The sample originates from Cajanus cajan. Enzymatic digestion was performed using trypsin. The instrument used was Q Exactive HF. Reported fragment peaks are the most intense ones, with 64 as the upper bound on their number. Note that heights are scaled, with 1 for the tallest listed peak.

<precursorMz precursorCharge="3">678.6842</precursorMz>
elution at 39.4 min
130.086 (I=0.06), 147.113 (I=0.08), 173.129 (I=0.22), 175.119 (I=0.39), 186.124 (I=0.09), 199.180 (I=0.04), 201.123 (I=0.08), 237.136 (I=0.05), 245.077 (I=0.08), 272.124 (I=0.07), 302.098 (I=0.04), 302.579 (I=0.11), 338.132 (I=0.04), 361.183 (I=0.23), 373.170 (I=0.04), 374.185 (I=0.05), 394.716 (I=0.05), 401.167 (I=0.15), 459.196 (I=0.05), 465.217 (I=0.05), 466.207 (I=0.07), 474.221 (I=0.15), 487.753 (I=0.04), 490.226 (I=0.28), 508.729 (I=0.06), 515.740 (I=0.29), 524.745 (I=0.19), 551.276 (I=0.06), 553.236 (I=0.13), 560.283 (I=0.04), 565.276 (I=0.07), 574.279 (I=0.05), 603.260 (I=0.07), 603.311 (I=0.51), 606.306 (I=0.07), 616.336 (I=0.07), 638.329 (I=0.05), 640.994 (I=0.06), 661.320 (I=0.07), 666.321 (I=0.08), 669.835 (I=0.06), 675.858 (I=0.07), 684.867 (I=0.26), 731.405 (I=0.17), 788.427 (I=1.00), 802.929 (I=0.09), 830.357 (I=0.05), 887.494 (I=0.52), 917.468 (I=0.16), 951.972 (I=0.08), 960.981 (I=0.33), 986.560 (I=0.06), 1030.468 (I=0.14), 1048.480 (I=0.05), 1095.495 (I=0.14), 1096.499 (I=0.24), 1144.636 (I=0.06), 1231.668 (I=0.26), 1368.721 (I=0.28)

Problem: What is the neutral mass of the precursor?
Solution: Using (m/z − 1.00728) × 3, the mass is 2033.031 Da.

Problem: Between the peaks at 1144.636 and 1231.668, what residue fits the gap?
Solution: Measured gap 87.032 versus residue mass 87.032: a match to serine (S).

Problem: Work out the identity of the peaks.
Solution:
175.12 y1
361.18 y3
490.23 y4
603.31 y5
731.41 y6
788.43 y7
394.72 y7(2+)
887.49 y8
986.56 y9
1144.64 y11
1231.67 y12
616.34 y12(2+)
1368.72 y13
684.87 y13(2+)
802.93 y15(2+)
917.47 y18(2+)
960.98 y19(2+)
640.99 y19(3+)
201.12 b2
666.32 b7
474.22 b10(2+)
1048.48 b11
524.75 b11(2+)
574.28 b12(2+)
675.86 y13-H2O(2+)
951.97 y19-H2O(2+)
465.22 b10-H2O(2+)
1030.47 b11-H2O
515.74 b11-H2O(2+)
565.28 b12-H2O(2+)
173.13 a2
638.33 a7
186.12 internal GK
237.14 internal HV

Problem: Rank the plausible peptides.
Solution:
#1 LSGGDHVHSGTVVGKLEGER	firm, 99%